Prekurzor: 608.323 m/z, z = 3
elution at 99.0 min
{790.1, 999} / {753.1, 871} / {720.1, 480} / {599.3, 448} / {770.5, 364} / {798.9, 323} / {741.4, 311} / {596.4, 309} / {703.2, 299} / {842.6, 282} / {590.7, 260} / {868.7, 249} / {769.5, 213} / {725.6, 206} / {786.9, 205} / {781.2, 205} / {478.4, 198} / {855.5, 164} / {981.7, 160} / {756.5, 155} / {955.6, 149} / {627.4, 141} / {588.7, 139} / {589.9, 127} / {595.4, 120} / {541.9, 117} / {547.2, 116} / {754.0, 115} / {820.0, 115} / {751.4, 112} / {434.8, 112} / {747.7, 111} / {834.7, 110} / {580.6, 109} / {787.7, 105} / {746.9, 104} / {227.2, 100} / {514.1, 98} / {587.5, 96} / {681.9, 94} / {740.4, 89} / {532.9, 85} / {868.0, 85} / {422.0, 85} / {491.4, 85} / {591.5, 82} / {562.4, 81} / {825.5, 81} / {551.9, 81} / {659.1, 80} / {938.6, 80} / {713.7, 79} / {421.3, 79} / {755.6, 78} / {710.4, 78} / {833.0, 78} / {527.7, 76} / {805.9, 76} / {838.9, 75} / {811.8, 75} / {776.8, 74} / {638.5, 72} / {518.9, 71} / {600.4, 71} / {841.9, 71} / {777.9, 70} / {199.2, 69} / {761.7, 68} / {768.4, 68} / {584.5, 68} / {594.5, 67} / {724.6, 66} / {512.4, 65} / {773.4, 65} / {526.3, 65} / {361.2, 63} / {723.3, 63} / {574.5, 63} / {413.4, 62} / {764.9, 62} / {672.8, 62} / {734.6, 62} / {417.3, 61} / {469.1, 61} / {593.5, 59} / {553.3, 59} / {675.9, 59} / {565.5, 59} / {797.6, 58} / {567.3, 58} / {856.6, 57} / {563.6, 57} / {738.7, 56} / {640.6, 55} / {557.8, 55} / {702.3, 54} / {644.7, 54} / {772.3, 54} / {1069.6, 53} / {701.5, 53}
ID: IIEGLNEVLTNDNNVR[Label:13C(6)15N(4)] (99%)
Chemical formula: C70[13C]6H129N19[15N]4O28
Calculated mass: 1821.9460 Da
Share of listed intensity explained: 40%
Backbone bonds with an ion: 12 of 15
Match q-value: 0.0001
From protein: Probable endonuclease 4 (nfo, A6QHA0)
Position in protein: 125-140
Order not fixed by the main ion series: L5-E7
Interpreted peaks: 790.1 -> y14-H2O++, 599.3 -> b11++, 770.5 -> b14++, 798.9 -> y14++, 741.4 -> y6, 842.6 -> y7, 868.7 -> b8, 769.5 -> b7, 725.6 -> y13-H2O++, 478.4 -> y8++, 855.5 -> y15++, 981.7 -> b9, 955.6 -> y8, 627.4 -> y5, 541.9 -> b10++, 820.0 -> b15++, 751.4 -> b7-H2O, 434.8 -> b8++, 227.2 -> b2, 532.9 -> b10-H2O++, 422.0 -> y7++, 491.4 -> b9++, 825.5 -> y7-NH3, 512.4 -> y4, 413.4 -> b4, 734.6 -> y13++

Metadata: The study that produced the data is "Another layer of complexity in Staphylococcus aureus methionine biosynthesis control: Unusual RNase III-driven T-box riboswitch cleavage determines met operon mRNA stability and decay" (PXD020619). The sample comes from Staphylococcus aureus subsp. aureus str. Newman. The proteins had been digested by trypsin. Frag. method: CID. MS2 resolution: low (0.5 m/z tolerance).